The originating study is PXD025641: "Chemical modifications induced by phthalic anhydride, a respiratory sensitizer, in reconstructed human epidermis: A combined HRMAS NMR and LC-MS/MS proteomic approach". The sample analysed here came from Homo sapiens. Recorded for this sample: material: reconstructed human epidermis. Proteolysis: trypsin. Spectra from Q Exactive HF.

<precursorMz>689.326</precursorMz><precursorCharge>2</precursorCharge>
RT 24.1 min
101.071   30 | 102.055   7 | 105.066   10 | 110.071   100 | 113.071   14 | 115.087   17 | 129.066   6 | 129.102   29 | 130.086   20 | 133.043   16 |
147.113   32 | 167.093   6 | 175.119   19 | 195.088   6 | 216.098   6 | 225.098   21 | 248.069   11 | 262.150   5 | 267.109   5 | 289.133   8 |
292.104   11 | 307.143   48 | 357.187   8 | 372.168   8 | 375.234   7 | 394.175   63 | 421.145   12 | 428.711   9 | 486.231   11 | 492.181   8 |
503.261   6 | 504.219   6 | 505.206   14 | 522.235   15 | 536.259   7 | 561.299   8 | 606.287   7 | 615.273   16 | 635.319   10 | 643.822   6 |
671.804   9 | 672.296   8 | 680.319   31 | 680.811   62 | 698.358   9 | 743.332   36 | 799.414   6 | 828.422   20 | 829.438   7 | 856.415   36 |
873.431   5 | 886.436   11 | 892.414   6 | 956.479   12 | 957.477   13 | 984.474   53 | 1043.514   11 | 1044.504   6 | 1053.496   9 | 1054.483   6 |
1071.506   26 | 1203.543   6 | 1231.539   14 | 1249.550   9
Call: RAEEEQLQSC(cam)K
Estimated probability: 99%
PTMs: carbamidomethylation on C10; Elemental formula: C54H92N18O22S; Theoretical neutral mass: 1376.6354 Da; Share of listed intensity explained: 68%; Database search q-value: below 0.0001; Protein match: Trichohyalin (TCHH, Q07283); Neutral mass: 1376.637 Da; Stretches of unproven order: R1-E3
Annotation: 101.071 [immonium Q]; 102.055 [immonium E]; 129.102 [y(1)-H2O]; 130.086 [y(1)-NH3]; 133.043 [immonium C(cam)]; 147.113 [y(1)]; 216.098 [internal-QS]; 248.069 [internal-SC(cam)]; 289.133 [y(2)-H2O]; 307.143 [y(2)]; 357.187 [b(3)]; 372.168 [b(6)^2]; 394.175 [y(3)]; 428.711 [b(7)^2]; 486.231 [b(4)]; 504.219 [y(4)-H2O]; 505.206 [y(4)-NH3]; 522.235 [y(4)]; 536.259 [b(9)^2]; 615.273 [b(5)]; 635.319 [y(5)]; 680.319 [parent-H2O^2]; 680.811 [parent-NH3^2]; 743.332 [b(6)]; 828.422 [a(7)]; 856.415 [b(7)]; 892.414 [y(7)]; 956.479 [a(8)]; 957.477 [a(8)+i]; 984.474 [b(8)]; 1043.514 [a(9)]; 1053.496 [b(9)-H2O]; 1054.483 [b(9)-NH3]; 1071.506 [b(9)]; 1203.543 [a(10)]; 1231.539 [b(10)]